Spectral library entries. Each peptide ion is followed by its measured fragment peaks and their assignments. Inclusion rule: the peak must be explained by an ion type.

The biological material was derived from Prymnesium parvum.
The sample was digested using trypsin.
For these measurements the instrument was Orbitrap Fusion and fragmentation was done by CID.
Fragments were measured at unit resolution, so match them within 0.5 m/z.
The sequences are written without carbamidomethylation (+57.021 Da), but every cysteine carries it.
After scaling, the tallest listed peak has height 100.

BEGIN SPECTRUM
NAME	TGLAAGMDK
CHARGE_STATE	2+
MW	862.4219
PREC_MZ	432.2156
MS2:
131.07 = 3% "a2"
147.14 = 4% "y1"
159.09 = 17% "b2"
262.15 = 6% "y2"
272.17 = 43% "b3"
315.21 = 6% "a4"
325.25 = 4% "b4-18"
343.18 = 26% "b4"
353.15 = 16% "y7(2+)"
396.23 = 9% "b5-18"
397.23 = 3% "b5-18 M+1"
414.26 = 25% "b5"
415.19 = 3% "b5 M+1"
423.22 = 25% "prec-18(2+)"
450.21 = 35% "y4"
521.24 = 54% "y5"
592.35 = 100% "y6"
602.35 = 3% "b7"
705.41 = 35% "y7"
717.37 = 5% "b8"
762.38 = 8% "y8"
END SPECTRUM
ID confidence: confident

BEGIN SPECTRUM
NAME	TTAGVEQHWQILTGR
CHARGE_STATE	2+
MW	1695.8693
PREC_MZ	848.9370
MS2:
446.23 = 15% "y4"
559.54 = 11% "y5"
625.53 = 16% "y10-18(2+)"
687.37 = 21% "b7 or y6"
712.38 = 12% "y12(2+)"
747.90 = 49% "y13(2+)"
824.36 = 17% "b8"
839.89 = 100% "prec-18(2+)"
873.53 = 46% "y7"
1010.63 = 35% "y8"
1138.60 = 57% "y9 or b10"
1251.65 = 13% "b11"
1267.68 = 29% "y10"
END SPECTRUM
ID confidence: confident

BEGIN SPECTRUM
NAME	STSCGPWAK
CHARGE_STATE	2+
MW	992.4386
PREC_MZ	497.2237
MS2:
147.10 = 10% "y1"
161.13 = 10% "a2"
171.10 = 7% "b2-18"
189.13 = 38% "b2"
218.08 = 5% "y2"
248.05 = 4% "a3"
258.12 = 10% "b3-18"
394.14 = 26% "y7-18(2+)"
403.24 = 35% "y7(2+)"
418.10 = 11% "b4-18"
436.09 = 11% "b4"
488.21 = 91% "prec-18(2+)"
558.22 = 27% "y5"
718.32 = 22% "y6"
719.29 = 9% "y6 M+1"
787.32 = 6% "y7-18"
805.36 = 100% "y7"
806.35 = 54% "y7 M+1"
829.25 = 5% "b8-18"
847.32 = 13% "b8"
END SPECTRUM
ID confidence: confident

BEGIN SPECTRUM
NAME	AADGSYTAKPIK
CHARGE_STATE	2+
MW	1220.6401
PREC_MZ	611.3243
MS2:
258.25 = 6% "b3"
287.06 = 7% "a4"
315.12 = 4% "b4"
339.18 = 6% "y3-18"
357.26 = 30% "y3"
358.11 = 6% "y3 M+1"
482.69 = 36% "y9(2+)"
485.32 = 10% "y4"
539.27 = 6% "y5-17"
540.38 = 32% "y10(2+)"
547.19 = 8% "b6-18"
556.45 = 10% "y5"
602.55 = 100% "prec-18(2+)"
657.47 = 20% "y6"
658.42 = 5% "y6 M+1"
719.35 = 10% "b8-18"
820.49 = 18% "y7"
821.50 = 6% "y7 M+1"
865.44 = 6% "b9"
907.51 = 8% "y8"
964.57 = 9% "y9"
965.64 = 6% "y9 M+1"
1075.43 = 8% "b11"
1079.50 = 9% "y10"
END SPECTRUM
ID confidence: confident

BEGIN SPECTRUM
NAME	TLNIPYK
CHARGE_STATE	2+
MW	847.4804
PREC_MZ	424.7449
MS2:
187.20 = 64% "a2"
215.19 = 43% "b2"
329.19 = 7% "b3"
407.27 = 24% "y3"
408.31 = 5% "y3 M+1"
414.32 = 4% "a4"
415.73 = 26% "prec-18(2+)"
442.25 = 6% "b4"
443.22 = 2% "b4 M+1"
520.36 = 8% "y4"
634.40 = 100% "y5"
635.38 = 46% "y5 M+1"
END SPECTRUM
ID confidence: confident

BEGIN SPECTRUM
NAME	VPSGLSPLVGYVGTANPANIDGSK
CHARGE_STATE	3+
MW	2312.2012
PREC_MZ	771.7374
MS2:
401.25 = 13% "y8(2+)"
406.27 = 15% "y4"
454.27 = 14% "b5"
458.27 = 8% "y9(2+)"
519.30 = 8% "y5"
544.33 = 8% "y11(2+)"
572.77 = 13% "y12(2+)"
585.36 = 30% "b12(2+)"
633.28 = 14% "y6"
655.38 = 18% "b14-18(2+)"
664.27 = 13% "b14(2+)"
690.90 = 85% "b15-18(2+)"
699.92 = 20% "b15(2+)"
747.90 = 23% "b16-18(2+)"
751.42 = 17% "b8"
801.45 = 94% "y8"
802.44 = 15% "y8 M+1"
850.52 = 27% "b9"
907.69 = 17% "b10"
915.51 = 100% "y9"
916.56 = 12% "y9 M+1"
945.61 = 8% "b20-18(2+)"
954.48 = 10% "b20(2+)"
986.55 = 19% "y10"
987.50 = 7% "y10 M+1"
1070.63 = 42% "b11"
1071.54 = 8% "b11 M+1"
1084.37 = 8% "b23(2+)"
1087.61 = 10% "y11"
1126.57 = 24% "y12-18"
1127.67 = 7% "y12-18 M+1"
1144.52 = 23% "y12"
1169.81 = 16% "b12"
1170.70 = 10% "b12 M+1"
1398.79 = 9% "b15"
END SPECTRUM
ID confidence: confident